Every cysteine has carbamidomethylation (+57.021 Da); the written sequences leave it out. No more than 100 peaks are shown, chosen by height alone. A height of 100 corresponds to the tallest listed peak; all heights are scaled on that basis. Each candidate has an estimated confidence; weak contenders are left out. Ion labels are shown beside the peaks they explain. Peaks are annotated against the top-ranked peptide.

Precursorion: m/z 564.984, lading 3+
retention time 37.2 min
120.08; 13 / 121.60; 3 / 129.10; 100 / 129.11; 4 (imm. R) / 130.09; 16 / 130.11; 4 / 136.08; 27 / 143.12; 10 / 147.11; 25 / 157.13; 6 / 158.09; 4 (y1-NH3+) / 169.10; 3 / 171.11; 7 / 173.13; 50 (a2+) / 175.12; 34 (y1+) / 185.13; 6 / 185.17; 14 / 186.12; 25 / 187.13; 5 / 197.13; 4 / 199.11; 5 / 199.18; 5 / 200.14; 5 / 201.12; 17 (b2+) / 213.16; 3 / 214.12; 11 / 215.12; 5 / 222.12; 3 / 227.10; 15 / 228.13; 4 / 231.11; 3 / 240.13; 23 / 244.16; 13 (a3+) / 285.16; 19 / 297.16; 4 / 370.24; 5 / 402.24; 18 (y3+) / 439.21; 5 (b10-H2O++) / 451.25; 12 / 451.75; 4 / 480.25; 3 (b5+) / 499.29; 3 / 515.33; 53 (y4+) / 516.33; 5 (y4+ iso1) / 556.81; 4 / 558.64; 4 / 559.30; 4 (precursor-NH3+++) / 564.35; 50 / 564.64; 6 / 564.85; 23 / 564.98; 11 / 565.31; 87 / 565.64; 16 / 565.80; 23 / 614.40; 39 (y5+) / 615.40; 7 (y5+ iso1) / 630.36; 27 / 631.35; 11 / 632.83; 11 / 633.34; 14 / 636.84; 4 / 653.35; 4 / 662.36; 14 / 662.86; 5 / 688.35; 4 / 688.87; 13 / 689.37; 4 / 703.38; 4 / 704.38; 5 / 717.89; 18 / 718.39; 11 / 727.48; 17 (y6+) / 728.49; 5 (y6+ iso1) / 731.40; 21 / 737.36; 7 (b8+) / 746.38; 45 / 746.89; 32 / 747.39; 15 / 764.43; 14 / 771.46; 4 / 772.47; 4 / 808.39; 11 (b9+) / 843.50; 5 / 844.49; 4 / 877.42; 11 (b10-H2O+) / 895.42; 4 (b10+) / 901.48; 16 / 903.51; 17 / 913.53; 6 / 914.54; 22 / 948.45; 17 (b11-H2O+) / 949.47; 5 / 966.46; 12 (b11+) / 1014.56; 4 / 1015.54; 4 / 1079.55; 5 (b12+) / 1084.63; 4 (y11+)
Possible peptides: {"VTAAHEGAASALVLQVR": "almost certain"}
Molecular formula: C73H125N23O23
Monoisotopic mass: 1691.9319 Da
Bonds covered: 11 of 16
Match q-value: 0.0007
Source protein: Uncharacterized protein (FRAAL5893, Q0RDF1)
Position in protein: 512-528
Organism: Frankia alni
Neutral mass: 1691.930 Da
Order taken from the database: V1-T2, A3-H5, G7-A8, Q15-V16

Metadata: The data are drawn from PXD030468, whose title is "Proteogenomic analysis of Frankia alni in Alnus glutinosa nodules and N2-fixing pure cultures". This sample is of Frankia alni origin. The sample: strain: ACN14a. Digestion of the proteins employed trypsin. MS used: Q Exactive HF.